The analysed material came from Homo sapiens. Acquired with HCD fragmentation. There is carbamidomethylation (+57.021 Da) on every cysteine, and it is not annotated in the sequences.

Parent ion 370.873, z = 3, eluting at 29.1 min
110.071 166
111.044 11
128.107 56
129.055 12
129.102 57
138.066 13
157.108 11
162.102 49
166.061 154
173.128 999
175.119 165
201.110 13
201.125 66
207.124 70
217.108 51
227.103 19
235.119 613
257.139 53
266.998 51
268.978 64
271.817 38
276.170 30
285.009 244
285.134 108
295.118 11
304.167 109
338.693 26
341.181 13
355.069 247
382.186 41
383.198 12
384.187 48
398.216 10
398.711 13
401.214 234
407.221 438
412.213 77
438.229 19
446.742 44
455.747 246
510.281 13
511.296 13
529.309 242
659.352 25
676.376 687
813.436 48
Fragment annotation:
173.128  a2
676.376  y5
235.119  int(PH)
407.221  y6++
455.747  y7++
529.309  y4
401.214  y3
110.071  H immonium
175.119  y1
304.167  y7+++
285.134  int(HF)
207.124  int(PH-CO)
201.125  b2
257.139  int(HF-CO)
384.187  y3-NH3
813.436  y6
446.742  y7-H2O++
382.186  int(PHF)
271.817  y6+++
276.170  int(FK)
338.693  y5++
659.352  y5-NH3
227.103  int(PE)
510.281  int(PHFK)
201.110  y3++
511.296  y4-H2O
398.711  y6-NH3++
157.108  y1-H2O
398.216  y6-H2O++
Assignment: SLPHFKPER [very high]
PTMs: none; Elemental formula: C51H79N15O13; Calculated mass: 1109.5982 Da; Explained intensity: 80%; Bond coverage: 6 of 8; Protein: Cyclin-dependent kinase 14 (CDK14, O94921); Protein positions: 362-370; Protein's organism: Homo sapiens